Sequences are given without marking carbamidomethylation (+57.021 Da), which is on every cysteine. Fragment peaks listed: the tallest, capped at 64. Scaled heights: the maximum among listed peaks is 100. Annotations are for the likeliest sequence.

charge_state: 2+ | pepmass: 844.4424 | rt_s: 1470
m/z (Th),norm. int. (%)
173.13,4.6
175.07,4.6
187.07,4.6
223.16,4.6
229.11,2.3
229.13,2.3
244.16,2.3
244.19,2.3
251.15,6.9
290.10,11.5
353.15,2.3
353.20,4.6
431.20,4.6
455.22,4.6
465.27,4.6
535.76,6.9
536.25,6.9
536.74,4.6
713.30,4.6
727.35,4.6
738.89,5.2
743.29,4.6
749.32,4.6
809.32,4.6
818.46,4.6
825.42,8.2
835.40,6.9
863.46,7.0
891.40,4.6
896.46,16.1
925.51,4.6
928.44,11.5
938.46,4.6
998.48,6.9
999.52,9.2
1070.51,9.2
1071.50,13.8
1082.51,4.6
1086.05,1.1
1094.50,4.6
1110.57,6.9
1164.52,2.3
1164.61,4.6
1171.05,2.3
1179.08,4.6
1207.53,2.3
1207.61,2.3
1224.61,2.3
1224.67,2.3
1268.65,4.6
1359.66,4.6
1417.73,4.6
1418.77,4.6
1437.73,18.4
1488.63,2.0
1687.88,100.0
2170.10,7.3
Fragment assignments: y7 at 825.42 | y8 +A at 896.46 | y10 +TI at 1110.57 | y11 +N at 1224.61 | y13 +NV at 1437.73 | b2 +HI at 251.15 | b8 at 863.46 | b11 +PGF at 1164.61 | y11-NH3 at 1207.61 | b10-H2O at 999.52 | a2 at 223.16 | p at 1687.88
Suggested sequence: HINVNTIAPGFFETK
Reliability: strong
Modifications: none; Chemical formula: C78H118N20O22; Precursor error: -1.6 ppm; Explained intensity: 46%; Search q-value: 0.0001; Neutral mass: 1686.870 Da; Order taken from the database: H1-I2, N3-V4, T6-I7, P9-F11, F12-K15

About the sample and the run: Sample conditions: organism: Schwanniomyces etchellsii; strain: CECT 11406; material: yeast cells. Digestion of the proteins employed trypsin. MS used: TripleTOF 6600+.